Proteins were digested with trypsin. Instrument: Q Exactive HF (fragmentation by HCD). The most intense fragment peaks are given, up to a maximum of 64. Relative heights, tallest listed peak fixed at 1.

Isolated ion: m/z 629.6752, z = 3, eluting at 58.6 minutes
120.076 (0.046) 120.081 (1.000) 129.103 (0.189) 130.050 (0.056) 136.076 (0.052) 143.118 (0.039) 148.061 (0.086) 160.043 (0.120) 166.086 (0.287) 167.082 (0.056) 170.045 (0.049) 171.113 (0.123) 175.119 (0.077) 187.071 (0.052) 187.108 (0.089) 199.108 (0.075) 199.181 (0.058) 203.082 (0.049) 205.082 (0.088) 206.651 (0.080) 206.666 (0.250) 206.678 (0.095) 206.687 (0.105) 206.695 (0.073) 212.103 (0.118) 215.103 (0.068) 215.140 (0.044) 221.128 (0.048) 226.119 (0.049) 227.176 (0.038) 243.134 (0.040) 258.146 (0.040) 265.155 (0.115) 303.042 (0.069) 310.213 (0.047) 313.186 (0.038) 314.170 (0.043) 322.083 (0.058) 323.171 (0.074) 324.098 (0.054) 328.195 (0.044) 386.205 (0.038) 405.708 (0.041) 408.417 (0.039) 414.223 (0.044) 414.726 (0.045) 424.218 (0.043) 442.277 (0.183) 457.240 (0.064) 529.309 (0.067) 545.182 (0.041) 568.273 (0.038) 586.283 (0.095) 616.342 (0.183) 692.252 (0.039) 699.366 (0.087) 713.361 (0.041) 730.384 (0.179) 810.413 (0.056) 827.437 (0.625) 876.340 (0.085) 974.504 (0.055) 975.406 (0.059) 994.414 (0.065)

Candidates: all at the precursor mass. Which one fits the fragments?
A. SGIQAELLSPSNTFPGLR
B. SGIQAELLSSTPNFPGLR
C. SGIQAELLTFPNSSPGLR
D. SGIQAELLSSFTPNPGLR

The answer is C.

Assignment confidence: very high
Labelled peaks:
120.081,imm F
143.118,int(GI-CO)
171.113,int(GI)
175.119,y1
199.181,int(LL-CO)
212.103,int(PN)
215.140,int(LT)
227.176,int(LL)
243.134,int(EL)
258.146,b3
265.155,y5++
313.186,int(IQA)
314.170,int(AEL)
328.195,y3-NH3
386.205,b4
405.708,y8-NH3++
414.223,y8++
414.726,y8++ isotope
442.277,y4
457.240,b5
529.309,y5
568.273,b6-H2O
586.283,b6
616.342,y6
699.366,b7
713.361,y7-NH3
730.384,y7
810.413,y8-NH3
827.437,y8
974.504,y9